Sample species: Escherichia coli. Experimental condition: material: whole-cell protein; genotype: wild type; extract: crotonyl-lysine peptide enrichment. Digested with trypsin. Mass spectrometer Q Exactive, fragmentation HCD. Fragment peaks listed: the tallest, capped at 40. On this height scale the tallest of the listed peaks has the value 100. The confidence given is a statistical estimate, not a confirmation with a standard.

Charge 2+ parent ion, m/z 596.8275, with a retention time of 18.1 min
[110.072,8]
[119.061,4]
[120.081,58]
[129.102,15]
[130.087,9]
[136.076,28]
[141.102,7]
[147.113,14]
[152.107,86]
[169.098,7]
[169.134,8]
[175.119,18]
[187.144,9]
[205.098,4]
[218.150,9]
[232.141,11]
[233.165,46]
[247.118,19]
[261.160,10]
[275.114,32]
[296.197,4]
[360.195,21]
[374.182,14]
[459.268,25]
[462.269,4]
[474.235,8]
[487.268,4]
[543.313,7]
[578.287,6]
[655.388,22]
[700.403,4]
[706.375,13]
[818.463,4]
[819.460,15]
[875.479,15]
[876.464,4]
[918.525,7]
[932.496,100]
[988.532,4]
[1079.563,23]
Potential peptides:
1) IFGGYK(+68.03)VQGR	90%
Theoretical neutral mass: 1191.6400 Da
Precursor error: +0.3 ppm
Intensity explained: 56%
Termini: one end was not made by the enzyme
Order not fixed by the main ion series: G4-Y5
Annotated peaks:
ion	m/z
Imm-F	120.081
Imm-Y	136.076
y1	175.119
int(FG)	205.098
y2	232.141
a2	233.165
b2	261.160
int(K(+68.03)V)	296.197
y3	360.195
y4	459.268
int(GGYK(+68.03))	474.235
y5	655.388
y7	875.479
y8	932.496
y9	1079.563